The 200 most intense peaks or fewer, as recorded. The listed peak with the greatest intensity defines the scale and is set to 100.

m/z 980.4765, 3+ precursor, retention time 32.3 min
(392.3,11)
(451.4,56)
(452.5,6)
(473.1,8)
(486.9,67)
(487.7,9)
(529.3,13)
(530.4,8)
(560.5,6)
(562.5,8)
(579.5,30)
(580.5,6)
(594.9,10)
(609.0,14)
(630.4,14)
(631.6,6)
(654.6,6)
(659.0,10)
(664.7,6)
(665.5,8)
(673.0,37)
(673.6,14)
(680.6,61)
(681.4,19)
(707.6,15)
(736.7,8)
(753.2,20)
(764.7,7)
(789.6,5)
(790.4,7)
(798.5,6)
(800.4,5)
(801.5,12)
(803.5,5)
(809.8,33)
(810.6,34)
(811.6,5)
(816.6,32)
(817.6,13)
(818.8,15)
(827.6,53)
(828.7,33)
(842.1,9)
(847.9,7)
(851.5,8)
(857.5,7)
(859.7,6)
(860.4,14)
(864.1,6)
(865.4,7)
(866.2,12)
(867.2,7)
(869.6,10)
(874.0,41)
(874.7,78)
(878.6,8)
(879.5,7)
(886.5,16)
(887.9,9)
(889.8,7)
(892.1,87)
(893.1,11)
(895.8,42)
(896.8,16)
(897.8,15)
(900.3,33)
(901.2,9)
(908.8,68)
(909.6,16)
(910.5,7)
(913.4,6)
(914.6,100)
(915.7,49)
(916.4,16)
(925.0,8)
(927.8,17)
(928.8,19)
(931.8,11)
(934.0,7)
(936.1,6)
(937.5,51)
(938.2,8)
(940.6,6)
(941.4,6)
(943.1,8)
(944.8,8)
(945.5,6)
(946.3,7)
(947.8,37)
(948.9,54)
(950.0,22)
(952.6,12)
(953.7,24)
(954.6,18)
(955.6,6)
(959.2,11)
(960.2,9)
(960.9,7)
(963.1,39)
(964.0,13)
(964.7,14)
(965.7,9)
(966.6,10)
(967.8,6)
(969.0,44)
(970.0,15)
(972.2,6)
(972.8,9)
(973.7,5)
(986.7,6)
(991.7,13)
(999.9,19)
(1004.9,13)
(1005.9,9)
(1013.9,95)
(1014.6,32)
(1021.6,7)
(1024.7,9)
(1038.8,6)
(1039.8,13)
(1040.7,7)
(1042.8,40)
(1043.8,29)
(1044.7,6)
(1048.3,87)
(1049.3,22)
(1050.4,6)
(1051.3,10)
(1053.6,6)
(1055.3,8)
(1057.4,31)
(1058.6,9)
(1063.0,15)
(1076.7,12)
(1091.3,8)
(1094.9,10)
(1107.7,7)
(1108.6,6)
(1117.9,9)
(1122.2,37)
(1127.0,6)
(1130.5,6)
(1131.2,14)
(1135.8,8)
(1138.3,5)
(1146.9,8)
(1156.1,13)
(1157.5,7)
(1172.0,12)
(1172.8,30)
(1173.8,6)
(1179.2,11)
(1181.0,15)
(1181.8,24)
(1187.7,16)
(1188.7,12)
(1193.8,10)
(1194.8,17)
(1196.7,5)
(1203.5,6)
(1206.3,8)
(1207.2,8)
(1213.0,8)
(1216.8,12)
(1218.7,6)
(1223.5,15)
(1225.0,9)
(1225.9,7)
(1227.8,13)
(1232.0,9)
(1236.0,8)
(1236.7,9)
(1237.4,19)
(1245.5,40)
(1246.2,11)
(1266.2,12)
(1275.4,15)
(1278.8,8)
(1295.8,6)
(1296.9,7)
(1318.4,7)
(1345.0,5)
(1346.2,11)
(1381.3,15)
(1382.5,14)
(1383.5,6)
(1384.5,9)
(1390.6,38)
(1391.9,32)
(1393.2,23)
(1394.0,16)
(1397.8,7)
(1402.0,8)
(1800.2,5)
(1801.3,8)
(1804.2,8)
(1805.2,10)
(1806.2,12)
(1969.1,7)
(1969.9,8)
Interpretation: (+304.21)-SHTGERPFQC(+57.02)NQC(+47.98)GASFTQK(+304.21)
Confidence: 90%
Other candidates: nothing close
PTMs: a TMTpro tag on the N-terminus, carbamidomethylation on C10, trioxidation on C13 and a TMTpro tag on K20
Calculated monoisotopic mass: 2938.3947 Da
Precursor error: +4.4 ppm
Backbone bonds with an ion: 17 of 19
Measured neutral mass: 2938.408 Da
Order taken from the database: G4-E5, G14-A15
Peak assignments: 392.3 is b_1, 451.4 is y_1, 452.5 is y_1 isotope, 486.9 is b_6(2+), 579.5 is y_2, 580.5 is y_2 isotope, 609.0 is b_8(2+), 630.4 is b_3, 673.0 is b_9(2+), 680.6 is y_3, 681.4 is y_3 isotope, 753.2 is b_10(2+), 809.8 is b_11(2+), 816.6 is b_5, 817.6 is b_5 isotope, 827.6 is y_4, 828.7 is y_4 isotope, 874.0 is b_12(2+), 914.6 is y_5, 915.7 is y_5 isotope, 936.1 is y_13(2+), 1013.9 is b_15(2+), 1042.8 is y_7, 1043.8 is y_7 isotope, 1048.3 is b_16-18(2+), 1057.4 is b_16(2+), 1130.5 is b_17(2+), 1181.0 is b_18(2+), 1193.8 is y_8, 1206.3 is y_18(2+), 1216.8 is b_8, 1245.5 is b_19(2+)

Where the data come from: Species of origin: Homo sapiens. The enzyme used for digestion was trypsin. How were the ions fragmented? By CID. Fragment m/z values are accurate only to about 0.5.